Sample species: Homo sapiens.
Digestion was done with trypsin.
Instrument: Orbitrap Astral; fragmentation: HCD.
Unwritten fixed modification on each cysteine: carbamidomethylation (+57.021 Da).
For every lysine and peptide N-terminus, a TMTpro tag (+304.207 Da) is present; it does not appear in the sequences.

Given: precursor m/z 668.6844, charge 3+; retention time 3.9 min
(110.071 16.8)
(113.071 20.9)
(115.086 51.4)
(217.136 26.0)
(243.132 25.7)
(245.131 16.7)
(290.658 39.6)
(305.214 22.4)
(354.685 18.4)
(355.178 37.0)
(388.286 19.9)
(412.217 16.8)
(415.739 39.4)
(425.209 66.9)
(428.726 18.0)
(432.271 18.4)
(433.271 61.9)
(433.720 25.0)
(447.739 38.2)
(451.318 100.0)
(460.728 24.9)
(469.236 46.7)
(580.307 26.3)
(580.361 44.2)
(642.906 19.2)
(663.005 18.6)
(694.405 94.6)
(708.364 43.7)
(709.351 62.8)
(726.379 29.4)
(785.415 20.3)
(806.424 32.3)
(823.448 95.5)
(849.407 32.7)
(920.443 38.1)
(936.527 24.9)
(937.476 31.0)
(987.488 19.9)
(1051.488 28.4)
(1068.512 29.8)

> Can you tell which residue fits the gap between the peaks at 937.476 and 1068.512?
Between the peaks lies a gap of 131.036, matching methionine (M), for which the residue mass is 131.040.

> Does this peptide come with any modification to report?
Yes, namely oxidation on M2 and citrullination on R4.

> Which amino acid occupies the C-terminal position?
Lysine [K].

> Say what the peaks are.
  451.318 y1 +K
  580.361 y2 +E
  694.405 y3 +N
  823.448 y4 +E
  936.527 y5 +L
  433.271 b1 +Q
  580.307 b2 +M(ox)
  709.351 b3 +E
  433.720 b4++ +R(cit)
  937.476 b5 +A
  469.236 b5++
  1068.512 b6 +M
  806.424 y4-NH3
  849.407 b4-NH3
  425.209 b4-NH3++
  920.443 b5-NH3
  460.728 b5-NH3++
  1051.488 b6-NH3
  663.005 precursor-NH3+++
  217.136 internal ML-CO
  243.132 internal LE
  245.131 internal ML
  305.214 tag ion

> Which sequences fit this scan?
QM(ox)ER(cit)AMLENEK
Probability correct: 90%

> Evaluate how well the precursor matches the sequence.
The expected m/z is 668.6844, making the error 0.0 ppm.

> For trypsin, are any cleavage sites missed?
None were missed.